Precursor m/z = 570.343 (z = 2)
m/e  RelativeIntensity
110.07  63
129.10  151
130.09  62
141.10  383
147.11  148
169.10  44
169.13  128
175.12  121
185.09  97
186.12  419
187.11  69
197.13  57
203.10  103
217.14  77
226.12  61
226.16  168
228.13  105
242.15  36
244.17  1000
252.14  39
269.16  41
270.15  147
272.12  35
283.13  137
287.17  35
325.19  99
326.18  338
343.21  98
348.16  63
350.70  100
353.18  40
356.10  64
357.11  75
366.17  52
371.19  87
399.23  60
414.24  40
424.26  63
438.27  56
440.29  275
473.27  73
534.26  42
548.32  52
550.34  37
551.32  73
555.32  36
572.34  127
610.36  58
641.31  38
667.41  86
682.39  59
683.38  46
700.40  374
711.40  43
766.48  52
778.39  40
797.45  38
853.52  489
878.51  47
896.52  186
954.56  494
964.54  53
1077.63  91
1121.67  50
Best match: [+57.0215]-KTSVVQPVPK
Match probability: 0.70
Lower-ranked matches: K[+57.0215]TSVVQPVPK [0.20]
Localization is not certain.
Source protein: Scm polycomb group protein like 2 (Scml2, B1AVB3)
Residues: 651-660
Ion assignments under the best match: y(1) 147.11 | y(2) 244.17 | y(4) 440.29 | y(6) 667.41 | y(7) 766.48 | y(8) 853.52 | y(9) 954.56 | b(1) 186.12 | b(2) 287.17 | b(4) 473.27 | b(5) 572.34 | b(6) 700.40 | b(6)^2 350.70 | b(7) 797.45 | b(7)^2 399.23 | b(8) 896.52 | y(1)-H2O 129.10 | y(1)-NH3 130.09 | y(2)-H2O 226.16 | y(5)-NH3 551.32 | b(2)-H2O 269.16 | b(2)-NH3 270.15 | b(5)-NH3 555.32 | b(6)-H2O 682.39 | b(6)-NH3 683.38 | b(8)-H2O 878.51 | int SV-H2O 169.10 | int PV-CO 169.13 | int SV 187.11 | int PV 197.13 | int QP 226.12 | int VQ 228.13 | int VQP 325.19 | int SVVQ 414.24 | int VVQP 424.26

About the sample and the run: Origin (species): Mus musculus. Mouse spermatogonial stem cells were differentiated in vitro for 48 h by co-culture with testicular somatic cells, and lysates were used for pull-down with biotinylated histone H3 peptides. Unmodified H3, H3K9me2 and H3S10ph peptide baits (three replicates each) were compared to identify modification-specific binding proteins. Experimental condition: strain: EGFP-SSC cell line; material: spermatogonial stem cell lysate; time: 48 h differentiation co-culture; extract: biotin-streptavidin peptide pull-down, on-bead digest. Protein digestion was performed with trypsin. MS instrument: Orbitrap Fusion Lumos. Where isotope peaks gave a fragment's charge, it was converted to its singly charged m/z.